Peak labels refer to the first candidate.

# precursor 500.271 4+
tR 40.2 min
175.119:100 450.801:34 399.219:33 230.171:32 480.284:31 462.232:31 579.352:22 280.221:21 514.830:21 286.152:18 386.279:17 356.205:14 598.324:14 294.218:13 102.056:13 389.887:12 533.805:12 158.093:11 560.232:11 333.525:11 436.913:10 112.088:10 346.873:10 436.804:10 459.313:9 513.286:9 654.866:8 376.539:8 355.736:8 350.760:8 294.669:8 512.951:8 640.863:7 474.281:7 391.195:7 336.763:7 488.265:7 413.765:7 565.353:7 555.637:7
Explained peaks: 175.119 (y(1) +R), 391.195 (y(3) +SE), 462.232 (y(4) +A), 294.218 (b(1)++ +[+229.1629]-K[+229.1629]), 350.760 (b(2)++ +I), 386.279 (b(3)++ +A), 450.801 (b(4)++ +E), 514.830 (b(5)++ +Q), 579.352 (b(6)++ +E), 158.093 (y(1)-NH3), 286.152 (y(2)-H2O), 102.056 (Imm-E), 112.088 (Imm-R-NH3), 230.171 (tag ion)
Plausible peptides: {"[+229.1629]-K[+229.1629]IAEQELLDASER with a calcium ion in place of two protons (+37.947 Da) (unlocalised)": "90%"}
Measured neutral mass: 1997.055 Da

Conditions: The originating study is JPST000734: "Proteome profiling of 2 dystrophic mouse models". Material from Mus musculus was analysed. Sample conditions: strain: C57BL/6 background; material: tibialis anterior muscle; health: mixed: healthy and Duchenne muscular dystrophy models; time: 16 weeks of age; multiplexed genotypes: wild type, mdx, mdx52 (3 mice each); fraction: IEF fraction 46. Proteins were subjected to digestion with trypsin. Fragmentation: HCD; instrument: Q Exactive.